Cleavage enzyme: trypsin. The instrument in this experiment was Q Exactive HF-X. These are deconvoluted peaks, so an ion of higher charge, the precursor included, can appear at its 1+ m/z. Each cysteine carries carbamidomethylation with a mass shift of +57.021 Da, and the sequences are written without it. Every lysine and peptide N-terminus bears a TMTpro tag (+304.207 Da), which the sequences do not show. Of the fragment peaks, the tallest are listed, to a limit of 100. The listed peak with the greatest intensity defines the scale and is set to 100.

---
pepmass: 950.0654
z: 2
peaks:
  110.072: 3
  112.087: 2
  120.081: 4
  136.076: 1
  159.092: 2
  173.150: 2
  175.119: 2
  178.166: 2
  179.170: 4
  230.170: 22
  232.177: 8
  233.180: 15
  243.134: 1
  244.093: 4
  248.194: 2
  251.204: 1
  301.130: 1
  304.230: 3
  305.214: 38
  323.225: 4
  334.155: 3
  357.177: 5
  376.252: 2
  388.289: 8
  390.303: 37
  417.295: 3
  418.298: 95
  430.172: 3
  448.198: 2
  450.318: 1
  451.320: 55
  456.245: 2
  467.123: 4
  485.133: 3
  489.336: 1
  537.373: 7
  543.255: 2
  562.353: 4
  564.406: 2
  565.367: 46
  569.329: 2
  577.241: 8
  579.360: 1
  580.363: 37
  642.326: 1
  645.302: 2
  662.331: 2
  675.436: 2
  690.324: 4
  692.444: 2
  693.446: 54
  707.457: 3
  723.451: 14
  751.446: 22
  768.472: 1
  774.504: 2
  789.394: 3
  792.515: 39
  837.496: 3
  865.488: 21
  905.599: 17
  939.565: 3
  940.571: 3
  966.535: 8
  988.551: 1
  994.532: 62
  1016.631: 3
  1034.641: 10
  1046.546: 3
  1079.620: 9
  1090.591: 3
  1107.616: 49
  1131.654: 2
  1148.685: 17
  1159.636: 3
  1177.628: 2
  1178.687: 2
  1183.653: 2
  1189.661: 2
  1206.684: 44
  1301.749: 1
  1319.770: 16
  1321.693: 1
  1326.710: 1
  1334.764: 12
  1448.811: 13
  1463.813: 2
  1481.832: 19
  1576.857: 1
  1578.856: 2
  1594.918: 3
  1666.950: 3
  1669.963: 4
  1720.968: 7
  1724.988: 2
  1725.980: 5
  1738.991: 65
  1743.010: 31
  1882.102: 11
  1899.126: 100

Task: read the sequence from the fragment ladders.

Since the precursor at m/z 950.0654 has charge 2+, its neutral mass is 1898.116 Da.

y ladder (C-terminus first), start = water + proton (19.018):
y1 451.320: +432.302 = K(+304.21)
y2 580.363: +129.043 = E
y3 693.446: +113.083 = L/I
y4 792.515: +99.069 = V
y5 905.599: +113.084 = L/I
y6 1034.641: +129.042 = E
y7 1148.685: +114.044 = N
y8 1334.764: +186.079 = W
y9 1481.832: +147.068 = F
Difference between MH+ and the last y ion: 417.29 = L/I with the terminal +304.21

b fragments, read from the N-terminus, starting with one proton (1.007):
b1 418.298: +417.291 = L/I with the terminal +304.21
b2 565.367: +147.069 = F
b3 751.446: +186.079 = W
b4 865.488: +114.042 = N
b5 994.532: +129.044 = E
b6 1107.616: +113.084 = L/I
b7 1206.684: +99.068 = V
b8 1319.770: +113.086 = L/I
b9 1448.811: +129.041 = E
From the last b ion up to MH+ less water: 432.30 = K(+304.21)

The spectrum is assigned to IFWNEIVLEK, calculated mass 1898.116 Da. These steps cannot tell L from I.

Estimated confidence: 0.99
Fragment annotation: 451.320 y1; 580.363 y2; 693.446 y3; 792.515 y4; 905.599 y5; 1034.641 y6; 1148.685 y7; 1334.764 y8; 1481.832 y9; 418.298 b1; 565.367 b2; 751.446 b3; 865.488 b4; 994.532 b5; 1107.616 b6; 1206.684 b7; 1319.770 b8; 1448.811 b9; 562.353 y2-H2O; 675.436 y3-H2O; 774.504 y4-H2O; 1016.631 y6-H2O; 1131.654 y7-NH3; 1463.813 y9-H2O; 1090.591 b6-NH3; 1189.661 b7-NH3; 1301.749 b8-H2O; 390.303 a1; 537.373 a2; 723.451 a3; 837.496 a4; 966.535 a5; 1079.620 a6; 1178.687 a7; 1899.126 prec; 243.134 EI internal; 244.093 NE internal; 301.130 WN internal; 334.155 FW internal; 357.177 NEI internal; 430.172 WNE internal; 448.198 FWN internal; 456.245 NEIV internal; 543.255 WNEI internal; 577.241 FWNE internal; 120.081 Imm-F; 159.092 Imm-W; 305.214 tag ion